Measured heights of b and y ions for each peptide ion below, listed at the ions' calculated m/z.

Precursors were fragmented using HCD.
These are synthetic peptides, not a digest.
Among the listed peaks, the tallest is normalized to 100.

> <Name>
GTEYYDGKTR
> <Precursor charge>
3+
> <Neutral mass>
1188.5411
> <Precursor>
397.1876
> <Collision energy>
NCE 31
peak 576.310 100 [y5]
peak 461.283 84 [y4]
peak 739.373 70 [y6]
peak 370.190 42 [y6++]
peak 231.145 38 [y4++]
peak 276.167 37 [y2]
peak 451.722 22 [y7++]
peak 159.076 19 [b2]
peak 288.659 15 [y5++]
peak 175.119 13 [y1]
peak 404.262 9 [y3]
peak 902.437 5 [y7]
peak 516.243 4 [y8++]
peak 202.634 2 [y3++]
END

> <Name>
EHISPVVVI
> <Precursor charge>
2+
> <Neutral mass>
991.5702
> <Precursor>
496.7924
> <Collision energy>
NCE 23
peak 762.414 100 [b7]
peak 231.170 33 [y2]
peak 861.483 28 [b8]
peak 663.346 26 [b6]
peak 381.711 23 [b7++]
peak 132.102 16 [y1]
peak 431.245 14 [b8++]
peak 467.225 5 [b4]
peak 380.193 3 [b3]
peak 332.177 2 [b6++]
peak 267.109 1 [b2]
peak 330.239 1 [y3]
END

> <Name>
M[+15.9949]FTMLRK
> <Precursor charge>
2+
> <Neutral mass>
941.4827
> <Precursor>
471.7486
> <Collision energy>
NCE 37
peak 648.386 100 [y5]
peak 547.338 45 [y4]
peak 795.455 26 [y6]
peak 416.298 24 [y3]
peak 295.111 17 [b2]
peak 303.214 10 [y2]
peak 147.113 9 [y1]
peak 324.697 4 [y5++]
peak 398.231 4 [y6++]
peak 396.159 3 [b3]
peak 274.173 1 [y4++]
END

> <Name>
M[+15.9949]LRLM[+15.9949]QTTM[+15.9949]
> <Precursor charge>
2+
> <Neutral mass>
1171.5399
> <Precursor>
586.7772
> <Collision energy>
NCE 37
peak 166.053 100 [y1]
peak 267.101 46 [y2]
peak 677.347 19 [b5]
peak 417.228 12 [b3]
peak 805.406 11 [b6]
peak 530.312 7 [b4]
peak 906.454 6 [b7]
peak 339.177 5 [b5++]
peak 1007.501 4 [b8]
peak 261.127 3 [b2]
peak 368.149 3 [y3]
peak 403.207 2 [b6++]
END

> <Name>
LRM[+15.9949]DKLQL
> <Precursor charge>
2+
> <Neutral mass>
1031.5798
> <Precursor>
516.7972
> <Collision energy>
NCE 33
peak 460.255 100 [y7++]
peak 773.434 76 [b6]
peak 532.255 62 [b4]
peak 660.350 59 [b5]
peak 260.160 40 [y2]
peak 387.221 39 [b6++]
peak 451.250 39 [b7++]
peak 132.102 20 [y1]
peak 270.192 10 [b2]
peak 330.679 9 [b5++]
peak 417.228 7 [b3]
peak 763.402 6 [y6]
peak 501.340 5 [y4]
END

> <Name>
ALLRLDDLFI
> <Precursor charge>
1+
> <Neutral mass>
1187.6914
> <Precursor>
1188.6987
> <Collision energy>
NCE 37
peak 797.452 100 [b7]
peak 682.425 55 [b6]
peak 185.128 29 [b2]
peak 454.314 26 [b4]
peak 298.213 13 [b3]
peak 910.536 5 [b8]
peak 1057.604 5 [b9]
peak 567.398 4 [b5]
peak 279.170 3 [y2]
peak 891.493 3 [y7]
peak 1004.578 3 [y8]
END

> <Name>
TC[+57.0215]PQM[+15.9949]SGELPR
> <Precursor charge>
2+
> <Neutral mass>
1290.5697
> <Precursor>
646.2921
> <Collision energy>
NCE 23
peak 515.753 100 [y9++]
peak 1030.499 50 [y9]
peak 262.086 27 [b2]
peak 595.768 6 [y10++]
peak 272.172 4 [y2]
peak 658.352 3 [y6]
peak 805.387 3 [y7]
peak 385.256 2 [y3]
peak 571.320 2 [y5]
peak 1020.412 2 [b9]
peak 634.232 1 [b5]
peak 933.446 1 [y8]
END

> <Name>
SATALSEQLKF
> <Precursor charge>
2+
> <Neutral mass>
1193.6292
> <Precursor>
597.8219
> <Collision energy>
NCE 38
peak 294.181 100 [y2]
peak 159.076 99 [b2]
peak 260.124 64 [b3]
peak 751.398 50 [y6]
peak 864.483 33 [y7]
peak 166.086 28 [y1]
peak 407.265 28 [y3]
peak 331.161 24 [b4]
peak 935.520 18 [y8]
peak 535.324 14 [y4]
peak 664.366 12 [y5]
peak 1036.567 11 [y9]
peak 444.245 8 [b5]
peak 531.277 1 [b6]
peak 660.320 1 [b7]
END

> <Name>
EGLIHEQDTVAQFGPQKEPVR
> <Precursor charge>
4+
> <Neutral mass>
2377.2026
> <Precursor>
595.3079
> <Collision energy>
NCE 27
peak 628.841 100 [y11++]
peak 678.375 29 [y12++]
peak 529.293 21 [y9++]
peak 593.322 14 [y10++]
peak 455.759 9 [y8++]
peak 728.899 9 [y13++]
peak 655.997 8 [y17+++]
peak 750.394 6 [y20+++]
peak 371.240 5 [y3]
peak 693.692 5 [y18+++]
peak 786.412 5 [y14++]
peak 419.563 4 [y11+++]
peak 500.283 4 [y4]
peak 661.323 4 [b12++]
peak 853.489 4 [y7]
peak 910.510 4 [y8]
peak 1057.579 4 [y9]
peak 427.248 3 [y7++]
peak 731.387 3 [y19+++]
peak 175.119 1 [y1]
peak 628.378 1 [y5]
END

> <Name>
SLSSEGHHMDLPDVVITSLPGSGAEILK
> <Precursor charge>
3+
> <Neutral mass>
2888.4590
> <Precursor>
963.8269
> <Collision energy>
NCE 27
peak 871.488 100 [y9]
peak 802.872 68 [b15++]
peak 753.338 47 [b14++]
peak 859.414 33 [b16++]
peak 703.804 24 [b13++]
peak 1172.652 21 [y12]
peak 1194.521 12 [b11]
peak 1071.604 11 [y11]
peak 909.938 10 [b17++]
peak 984.572 10 [y10]
peak 1285.736 8 [y13]
peak 436.248 4 [y9++]
peak 774.436 4 [y8]
peak 953.454 4 [b18++]
peak 1009.996 4 [b19++]
peak 597.764 3 [b11++]
peak 1081.437 3 [b10]
peak 1505.669 3 [b14]
peak 1384.805 2 [y14]
peak 1604.737 2 [b15]
peak 201.123 1 [b2]
peak 260.197 1 [y2]
peak 646.290 1 [b12++]
END